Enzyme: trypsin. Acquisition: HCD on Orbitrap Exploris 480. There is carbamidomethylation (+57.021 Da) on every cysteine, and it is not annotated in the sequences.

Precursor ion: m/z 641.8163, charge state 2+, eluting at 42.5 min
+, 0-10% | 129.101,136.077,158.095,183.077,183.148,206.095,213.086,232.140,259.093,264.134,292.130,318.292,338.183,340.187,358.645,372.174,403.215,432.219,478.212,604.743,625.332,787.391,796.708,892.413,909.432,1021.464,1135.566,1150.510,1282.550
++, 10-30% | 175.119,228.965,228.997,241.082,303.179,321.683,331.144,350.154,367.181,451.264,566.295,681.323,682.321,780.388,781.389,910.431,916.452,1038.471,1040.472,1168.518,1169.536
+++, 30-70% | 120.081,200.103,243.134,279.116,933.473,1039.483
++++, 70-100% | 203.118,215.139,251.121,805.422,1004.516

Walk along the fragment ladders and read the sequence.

For the precursor at m/z 641.8163 in charge state 2+, the neutral mass is 1281.618 Da.

Start at 19.018 (water plus a proton) and follow the y series from the C-terminus:
y1 175.119: +156.101 = R
y2 232.140: +57.021 = G
y3 303.179: +71.039 = A
y4 432.219: +129.040 = E
y ion 805.422: +373.203 = an unassigned stretch
y ion 933.473: +128.051 = Q
y ion 1004.516: +71.043 = A
y ion 1135.566: +131.050 = M
Remaining mass between the last y ion and MH+: 147.06 = F

Take a proton (1.007) as the start and read the b series from the N-terminus:
b2 279.116: +278.109 = tentatively D + Y, or F + M, order unknown
b3 350.154: +71.038 = A
b4 478.212: +128.058 = Q

That gives FMAQ(373.203 Da)EAGR; these steps do not settle the rest.

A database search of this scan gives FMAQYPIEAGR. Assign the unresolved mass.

Gap 373.203 -> YPI (373.200)
Calculated mass 1281.618 Da; observed 1281.618 Da.

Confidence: 0.99
Peaks accounted for: 251.121 a_2, 805.422 y_7, 1004.516 y_9, 279.116 b_2, 120.081 immonium F, 933.473 y_8, 200.103 internal AQ, 350.154 b_3, 175.119 y_1, 303.179 y_3, 916.452 y_8-NH3, 321.683 y_6^2+, 331.144 internal MAQ, 625.332 y_6-NH3, 432.219 y_4, 1135.566 y_10, 478.212 b_4, 264.134 internal QY-CO, 340.187 internal PIE, 232.140 y_2, 158.095 y_1-NH3, 136.077 immonium Y, 292.130 internal QY, 403.215 y_7^2+
Probable co-eluting peptide: LEEEVDDLYR/2 at m/z 640.80, with 243.134 b_2, 338.183 y_2, 372.174 b_3, 451.264 y_3, 566.295 y_4, 681.323 y_5, 780.388 y_6, 909.432 y_7, 1038.471 y_8